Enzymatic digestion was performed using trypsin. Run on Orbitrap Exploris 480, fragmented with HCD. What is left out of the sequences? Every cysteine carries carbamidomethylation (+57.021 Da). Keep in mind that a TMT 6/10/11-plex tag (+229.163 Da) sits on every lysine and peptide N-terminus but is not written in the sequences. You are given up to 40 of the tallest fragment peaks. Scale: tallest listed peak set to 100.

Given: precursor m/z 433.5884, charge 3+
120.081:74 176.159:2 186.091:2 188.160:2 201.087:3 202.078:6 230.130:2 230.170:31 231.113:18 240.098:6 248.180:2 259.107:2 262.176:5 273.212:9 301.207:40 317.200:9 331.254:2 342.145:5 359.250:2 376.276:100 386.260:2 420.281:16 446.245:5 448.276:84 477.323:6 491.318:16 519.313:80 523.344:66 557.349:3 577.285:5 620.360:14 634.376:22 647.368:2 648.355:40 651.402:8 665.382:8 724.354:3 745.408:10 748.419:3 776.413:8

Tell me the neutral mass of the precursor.
The expression (m/z − 1.00728) × 3 evaluates to 1297.743 Da.

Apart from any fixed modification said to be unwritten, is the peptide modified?
Modifications to report: none.

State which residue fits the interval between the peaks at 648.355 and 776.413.
The match is glutamine (Q): gap 128.058, residue mass 128.059.

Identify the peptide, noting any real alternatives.
AFAEQFK
Match probability: 0.99

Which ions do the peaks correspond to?
immonium F 120.081, internal-AE 201.087, whole tag 230.170, y2++ 262.176, a1+ 273.212, b1+ 301.207, y1-NH3+ 359.250, y1+ 376.276, a2+ 420.281, b2+ 448.276, a3+ 491.318, b3+ 519.313, y2+ 523.344, a4+ 620.360, y3-NH3+ 634.376, b4+ 648.355, y3+ 651.402, a5+ 748.419, b5+ 776.413

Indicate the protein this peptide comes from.
Peptidoglycan synthetase (EU348_11625, A0A411DN43, Chryseobacterium indologenes), residues 336 to 342.

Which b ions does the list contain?
b1, b2, b3, b4 and b5.

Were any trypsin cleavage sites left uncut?
There are none.